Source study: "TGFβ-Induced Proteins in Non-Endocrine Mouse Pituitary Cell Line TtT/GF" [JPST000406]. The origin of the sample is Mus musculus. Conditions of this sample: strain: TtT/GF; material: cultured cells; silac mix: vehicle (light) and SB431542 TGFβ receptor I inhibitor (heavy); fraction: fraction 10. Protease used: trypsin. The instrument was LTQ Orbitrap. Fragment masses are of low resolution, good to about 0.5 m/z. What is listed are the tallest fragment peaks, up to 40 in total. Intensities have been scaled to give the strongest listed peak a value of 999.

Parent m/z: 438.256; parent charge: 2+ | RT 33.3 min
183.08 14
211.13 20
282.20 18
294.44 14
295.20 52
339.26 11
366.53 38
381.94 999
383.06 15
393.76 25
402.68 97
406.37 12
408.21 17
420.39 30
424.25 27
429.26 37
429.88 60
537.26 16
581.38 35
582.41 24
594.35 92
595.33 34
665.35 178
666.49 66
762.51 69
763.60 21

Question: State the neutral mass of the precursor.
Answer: 874.497 Da. Working: subtract the proton mass 1.00728 from the m/z, then multiply by 2.

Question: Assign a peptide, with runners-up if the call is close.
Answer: IPAGLENR[Label:13C(6)], probability 99%

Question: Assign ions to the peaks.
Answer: b2 at 211.13, b3 at 282.20, y2 at 295.20, b4 at 339.26, y7++ at 381.94, y3 at 424.25, precursor-H2O++ at 429.26, b6 at 581.38, y5 at 594.35, y5 13C at 595.33, y6 at 665.35, y6 13C at 666.49, y7 at 762.51, y7 13C at 763.60

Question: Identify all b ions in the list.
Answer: b2, b3, b4 and b6.

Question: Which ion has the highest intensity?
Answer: The identity of the m/z 381.94 peak is y7++: the last 7 residues (PAGLENR), charge 2+.

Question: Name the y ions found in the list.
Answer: y2, y3, y5, y6 and y7.

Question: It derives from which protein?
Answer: D-dopachrome decarboxylase (Ddt, O35215), residues 15 to 22.